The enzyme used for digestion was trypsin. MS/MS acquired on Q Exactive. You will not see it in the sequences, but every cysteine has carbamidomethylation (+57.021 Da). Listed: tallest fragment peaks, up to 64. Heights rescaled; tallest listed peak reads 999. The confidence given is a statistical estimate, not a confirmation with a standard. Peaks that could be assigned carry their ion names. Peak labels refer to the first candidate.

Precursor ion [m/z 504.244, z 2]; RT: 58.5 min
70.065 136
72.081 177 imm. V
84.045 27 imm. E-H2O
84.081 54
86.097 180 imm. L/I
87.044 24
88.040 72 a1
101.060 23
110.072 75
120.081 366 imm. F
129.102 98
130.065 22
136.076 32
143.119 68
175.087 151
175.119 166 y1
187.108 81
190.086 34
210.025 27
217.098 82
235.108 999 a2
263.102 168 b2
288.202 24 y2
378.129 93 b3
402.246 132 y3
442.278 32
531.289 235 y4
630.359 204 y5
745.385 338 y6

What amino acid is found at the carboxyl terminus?
R (arginine).

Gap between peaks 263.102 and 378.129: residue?
Gap 115.027: aspartate (D), residue mass 115.027.

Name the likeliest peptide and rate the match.
DFDVENIR
Match confidence: 0.99
Also possible: nothing close

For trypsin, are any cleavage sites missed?
No.

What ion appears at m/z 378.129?
The peak at m/z 378.129 comes from b3, that is, the first 3 residues (DFD), charge 1+.

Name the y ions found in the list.
y1, y2, y3, y4, y5 and y6.